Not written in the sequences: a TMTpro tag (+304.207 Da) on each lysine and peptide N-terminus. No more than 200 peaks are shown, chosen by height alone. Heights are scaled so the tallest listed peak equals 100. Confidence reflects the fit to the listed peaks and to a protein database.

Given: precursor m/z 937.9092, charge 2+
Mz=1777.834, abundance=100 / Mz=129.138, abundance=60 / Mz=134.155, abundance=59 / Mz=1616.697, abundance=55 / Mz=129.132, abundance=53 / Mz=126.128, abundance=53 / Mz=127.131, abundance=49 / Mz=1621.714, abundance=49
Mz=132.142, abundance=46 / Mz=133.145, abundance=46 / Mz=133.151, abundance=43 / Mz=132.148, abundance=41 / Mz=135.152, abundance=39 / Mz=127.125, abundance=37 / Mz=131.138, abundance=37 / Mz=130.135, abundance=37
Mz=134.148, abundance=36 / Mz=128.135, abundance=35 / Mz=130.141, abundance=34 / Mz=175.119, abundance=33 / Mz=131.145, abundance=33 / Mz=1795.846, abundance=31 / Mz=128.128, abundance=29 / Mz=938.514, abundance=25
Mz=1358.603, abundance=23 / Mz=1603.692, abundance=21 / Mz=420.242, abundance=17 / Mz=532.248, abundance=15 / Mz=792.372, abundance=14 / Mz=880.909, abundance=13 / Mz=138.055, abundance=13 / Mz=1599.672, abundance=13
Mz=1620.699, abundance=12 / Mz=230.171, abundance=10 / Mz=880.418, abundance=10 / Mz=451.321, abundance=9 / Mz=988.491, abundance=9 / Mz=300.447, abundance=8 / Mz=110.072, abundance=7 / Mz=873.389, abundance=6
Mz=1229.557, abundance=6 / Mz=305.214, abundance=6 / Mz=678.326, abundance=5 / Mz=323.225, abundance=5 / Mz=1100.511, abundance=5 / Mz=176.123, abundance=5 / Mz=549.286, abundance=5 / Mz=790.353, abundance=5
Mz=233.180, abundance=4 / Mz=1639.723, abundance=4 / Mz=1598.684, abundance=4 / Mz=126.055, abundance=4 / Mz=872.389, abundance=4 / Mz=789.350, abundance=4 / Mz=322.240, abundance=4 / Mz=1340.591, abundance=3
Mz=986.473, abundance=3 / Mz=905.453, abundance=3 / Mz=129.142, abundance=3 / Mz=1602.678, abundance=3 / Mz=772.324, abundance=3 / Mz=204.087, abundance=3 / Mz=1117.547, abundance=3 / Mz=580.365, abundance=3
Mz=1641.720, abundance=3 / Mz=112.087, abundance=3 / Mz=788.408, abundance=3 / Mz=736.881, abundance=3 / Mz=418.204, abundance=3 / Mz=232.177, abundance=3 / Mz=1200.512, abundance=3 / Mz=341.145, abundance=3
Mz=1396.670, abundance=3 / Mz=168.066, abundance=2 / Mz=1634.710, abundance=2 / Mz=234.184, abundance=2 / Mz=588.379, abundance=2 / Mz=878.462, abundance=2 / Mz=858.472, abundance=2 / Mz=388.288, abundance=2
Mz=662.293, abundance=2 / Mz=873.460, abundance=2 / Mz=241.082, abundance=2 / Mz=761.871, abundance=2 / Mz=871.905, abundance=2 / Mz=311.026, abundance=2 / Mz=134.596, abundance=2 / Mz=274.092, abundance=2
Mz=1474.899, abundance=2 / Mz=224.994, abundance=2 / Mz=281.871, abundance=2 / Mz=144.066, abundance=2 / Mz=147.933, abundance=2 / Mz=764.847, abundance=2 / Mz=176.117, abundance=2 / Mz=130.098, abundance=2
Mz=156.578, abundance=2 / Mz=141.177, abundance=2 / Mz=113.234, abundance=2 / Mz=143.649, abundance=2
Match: DEENLT(ph)QENQDR
ID confidence: 99%
PTMs: phosphorylation on T6; Elemental formula: C65[13C]7H117N20[15N]2O34P; Bonds covered: 9 of 11; From protein: Alpha-1-antichymotrypsin (SERPINA3, P01011); Species: Homo sapiens; Precursor neutral mass: 1873.804 Da; Cleavage: one end was not made by the enzyme
What each peak is:
imm. R-NH3 112.09
reporter 126.13
reporter 127.13
reporter 127.13
reporter 128.13
reporter 128.14
reporter 129.13
reporter 129.14
reporter 129.14
reporter 130.14
reporter 130.14
reporter 131.14
reporter 131.15
reporter 132.14
reporter 132.15
reporter 133.15
reporter 133.15
reporter 134.15
reporter 134.16
reporter 135.15
y1 175.12
y1 iso1 176.12
intact tag 305.21
y3 418.20
b1 420.24
y4 532.25
b2 549.29
b3 678.33
y6-NH3 772.32
y6 789.35
b4 792.37
y7-H3PO4 872.39
b5 905.45
b6-H3PO4 988.49

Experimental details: In terms of species, the sample is from Homo sapiens. Cleavage enzyme: trypsin. Instrument = Q Exactive HF-X. Processing: isotope clusters collapsed and converted to charge 1; other peaks left as measured.